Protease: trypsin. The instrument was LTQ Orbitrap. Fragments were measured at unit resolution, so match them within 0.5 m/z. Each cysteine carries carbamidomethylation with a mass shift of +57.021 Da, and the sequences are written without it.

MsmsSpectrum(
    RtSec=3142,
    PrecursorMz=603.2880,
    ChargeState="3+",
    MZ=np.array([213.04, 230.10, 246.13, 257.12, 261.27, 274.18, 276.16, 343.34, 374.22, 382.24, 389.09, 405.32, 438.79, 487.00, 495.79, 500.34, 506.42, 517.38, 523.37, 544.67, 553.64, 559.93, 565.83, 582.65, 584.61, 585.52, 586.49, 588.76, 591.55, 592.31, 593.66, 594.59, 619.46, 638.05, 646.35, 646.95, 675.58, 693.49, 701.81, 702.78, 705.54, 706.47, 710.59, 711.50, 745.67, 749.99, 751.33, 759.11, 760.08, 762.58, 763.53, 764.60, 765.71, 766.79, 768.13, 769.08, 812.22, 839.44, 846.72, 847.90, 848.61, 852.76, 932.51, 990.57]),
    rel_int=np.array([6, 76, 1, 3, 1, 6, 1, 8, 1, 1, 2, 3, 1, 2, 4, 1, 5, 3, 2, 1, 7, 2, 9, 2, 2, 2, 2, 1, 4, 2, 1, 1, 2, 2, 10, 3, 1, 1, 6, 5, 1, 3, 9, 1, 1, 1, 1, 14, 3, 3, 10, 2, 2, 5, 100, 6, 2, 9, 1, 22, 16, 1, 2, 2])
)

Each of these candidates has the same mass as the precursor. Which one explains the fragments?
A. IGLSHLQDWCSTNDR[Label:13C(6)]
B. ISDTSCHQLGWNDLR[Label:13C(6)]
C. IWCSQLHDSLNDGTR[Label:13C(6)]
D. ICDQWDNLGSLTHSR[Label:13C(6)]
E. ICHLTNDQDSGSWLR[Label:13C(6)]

ICDQWDNLGSLTHSR[Label:13C(6)], listed as D.

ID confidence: 99%
Ion assignments: 405.32 (y3), 506.42 (y4), 706.47 (y6), 763.53 (y7), 990.57 (y9), 495.79 (y9 2+), 553.64 (y10 2+), 646.35 (y11 2+), 710.59 (y12 2+), 768.13 (y13 2+), 847.90 (y14 2+), 565.83 (y14 3+), 274.18 (b2), 389.09 (b3), 517.38 (b4), 523.37 (b8 2+), 759.11 (y13-H2O 2+), 764.60 (y7 isotope)